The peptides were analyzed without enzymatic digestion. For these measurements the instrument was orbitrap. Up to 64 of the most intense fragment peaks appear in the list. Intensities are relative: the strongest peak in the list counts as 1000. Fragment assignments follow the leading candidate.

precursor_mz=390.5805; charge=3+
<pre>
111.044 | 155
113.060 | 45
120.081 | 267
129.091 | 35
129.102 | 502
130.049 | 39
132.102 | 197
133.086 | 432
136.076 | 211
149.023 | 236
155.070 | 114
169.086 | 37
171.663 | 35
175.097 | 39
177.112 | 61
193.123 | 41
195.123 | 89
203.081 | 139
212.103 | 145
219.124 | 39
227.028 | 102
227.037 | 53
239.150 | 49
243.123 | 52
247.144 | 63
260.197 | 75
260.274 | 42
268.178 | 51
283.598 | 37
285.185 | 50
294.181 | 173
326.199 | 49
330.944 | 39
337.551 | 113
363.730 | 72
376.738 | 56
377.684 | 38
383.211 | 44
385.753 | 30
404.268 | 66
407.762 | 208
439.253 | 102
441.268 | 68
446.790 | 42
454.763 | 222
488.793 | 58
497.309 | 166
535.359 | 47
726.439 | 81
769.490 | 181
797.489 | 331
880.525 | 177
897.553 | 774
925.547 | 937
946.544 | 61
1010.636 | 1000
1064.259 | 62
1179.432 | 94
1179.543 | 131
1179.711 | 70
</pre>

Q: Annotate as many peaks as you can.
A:
925.547: b(7)
897.553: a(7)
797.489: b(6)
454.763: b(7)-17^2+
132.102: y(1)
769.490: a(6)
363.730: b(5)^2+
268.178: b(2)-17

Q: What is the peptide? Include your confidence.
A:
  KRWVRAQLL (prob. 98%)

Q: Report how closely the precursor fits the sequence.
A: Theoretical m/z = 390.5804, thus error = +0.3 ppm.

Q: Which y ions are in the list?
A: y1.

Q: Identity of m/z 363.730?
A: Peak m/z 363.730 -> b(5)^2+: the first 5 residues (KRWVR), charge 2+.